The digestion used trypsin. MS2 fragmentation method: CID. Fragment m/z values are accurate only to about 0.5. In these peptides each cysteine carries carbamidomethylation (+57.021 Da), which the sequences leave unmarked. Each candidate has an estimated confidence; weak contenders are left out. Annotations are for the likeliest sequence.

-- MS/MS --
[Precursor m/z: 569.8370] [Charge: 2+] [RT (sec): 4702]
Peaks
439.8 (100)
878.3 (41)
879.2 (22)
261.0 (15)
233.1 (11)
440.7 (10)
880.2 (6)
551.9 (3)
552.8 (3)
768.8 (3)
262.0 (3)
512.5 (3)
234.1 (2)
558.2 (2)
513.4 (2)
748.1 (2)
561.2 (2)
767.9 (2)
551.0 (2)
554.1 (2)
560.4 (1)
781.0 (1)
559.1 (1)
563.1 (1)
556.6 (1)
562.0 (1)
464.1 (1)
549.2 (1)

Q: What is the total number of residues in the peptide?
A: The peptide is 10 residues long.

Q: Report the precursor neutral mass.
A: Subtract 1.00728 from the m/z and multiply the result by 2: 1137.659 Da.

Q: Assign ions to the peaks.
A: 878.3 = y8; 439.8 = y8(2+); 261.0 = b2; 233.1 = a2

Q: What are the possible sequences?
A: IFPAFVGFLK, probability 98%

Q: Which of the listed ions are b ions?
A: b2.

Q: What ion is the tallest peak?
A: m/z 439.8 is identified as y8(2+), representing the last 8 residues (PAFVGFLK), charge 2+.